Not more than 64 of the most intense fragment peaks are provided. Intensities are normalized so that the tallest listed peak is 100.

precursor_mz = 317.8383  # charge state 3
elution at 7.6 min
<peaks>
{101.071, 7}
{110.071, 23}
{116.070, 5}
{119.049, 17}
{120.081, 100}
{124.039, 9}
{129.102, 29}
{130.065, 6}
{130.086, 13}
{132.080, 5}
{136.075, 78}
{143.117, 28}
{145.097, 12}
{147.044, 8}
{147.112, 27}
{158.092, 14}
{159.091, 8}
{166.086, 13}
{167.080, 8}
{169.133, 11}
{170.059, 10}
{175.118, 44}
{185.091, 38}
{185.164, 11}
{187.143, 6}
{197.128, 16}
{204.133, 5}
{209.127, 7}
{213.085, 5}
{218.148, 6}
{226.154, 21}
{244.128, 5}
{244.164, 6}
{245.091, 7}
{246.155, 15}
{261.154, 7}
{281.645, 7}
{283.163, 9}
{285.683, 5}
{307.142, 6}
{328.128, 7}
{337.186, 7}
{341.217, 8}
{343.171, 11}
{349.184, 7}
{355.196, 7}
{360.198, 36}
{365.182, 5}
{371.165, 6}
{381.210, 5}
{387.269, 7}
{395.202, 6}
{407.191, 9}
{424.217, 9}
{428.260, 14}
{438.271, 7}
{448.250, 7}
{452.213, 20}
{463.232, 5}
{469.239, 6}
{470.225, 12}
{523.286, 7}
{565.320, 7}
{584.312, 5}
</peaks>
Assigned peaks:
y1 +R: 175.12
y4 +GPV: 428.26
y5 +H: 565.32
y5++: 283.16
y1-NH3: 158.09
y7-H2O++: 381.21
a2: 145.10
a3: 244.16
H immonium: 110.07
Call: TAVDHGPVR, 90%
Mods: none
Precursor error: -0.3 ppm
Explained intensity: 15%
Backbone bonds with an ion: 3 of 8
Precursor neutral mass: 950.493 Da
Order not fixed by the main ion series: T1-D4, G6-V8

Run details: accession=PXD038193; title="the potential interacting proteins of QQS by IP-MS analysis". The sample derives from Arabidopsis thaliana. The peptides result from digestion with trypsin. The instrument in this experiment was LTQ; ions were fragmented by HCD.